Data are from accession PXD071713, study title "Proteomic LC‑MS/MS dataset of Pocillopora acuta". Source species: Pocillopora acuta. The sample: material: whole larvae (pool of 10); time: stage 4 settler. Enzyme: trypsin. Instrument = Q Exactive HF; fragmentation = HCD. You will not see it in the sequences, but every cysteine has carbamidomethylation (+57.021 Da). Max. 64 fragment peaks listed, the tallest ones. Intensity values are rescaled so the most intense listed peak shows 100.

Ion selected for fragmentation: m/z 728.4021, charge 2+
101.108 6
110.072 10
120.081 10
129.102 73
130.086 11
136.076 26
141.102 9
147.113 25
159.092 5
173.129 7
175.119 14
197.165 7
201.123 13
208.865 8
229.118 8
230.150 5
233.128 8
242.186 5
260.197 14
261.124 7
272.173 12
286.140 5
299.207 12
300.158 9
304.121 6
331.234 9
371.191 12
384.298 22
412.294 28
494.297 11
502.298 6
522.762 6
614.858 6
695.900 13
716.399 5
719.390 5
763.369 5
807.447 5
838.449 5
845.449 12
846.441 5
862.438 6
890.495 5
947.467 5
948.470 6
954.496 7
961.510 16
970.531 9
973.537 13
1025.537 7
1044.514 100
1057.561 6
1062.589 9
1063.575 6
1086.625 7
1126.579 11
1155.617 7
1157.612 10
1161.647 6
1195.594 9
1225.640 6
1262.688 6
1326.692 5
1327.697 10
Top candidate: KGLIPAMQDEVVR [highly likely, 95%]
Elemental formula: C63H110N18O19S
Explained intensity: 32%
Backbone bonds with an ion: 6 of 12
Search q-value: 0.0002
Precursor neutral mass: 1454.790 Da
Order not fixed by the main ion series: G2-L3, A6-D9, E10-V12
What each peak is:
175.119,y1
502.298,y4
947.467,y8
1044.514,y9
522.762,y9++
1157.612,y10
1327.697,y12
299.207,b3
412.294,b4
954.496,b9
101.108,a1
384.298,a4
719.390,precursor-H2O++
948.470,y8 13C
Likely also present: KTVTAM[Oxidation]DVVYALK (2+), giving y1 147.113, b2 230.150, y2 260.197, y3 331.234, y4 494.297, b7 763.369, b8 862.438, y9 1025.537, y10 1126.579, y12 1326.692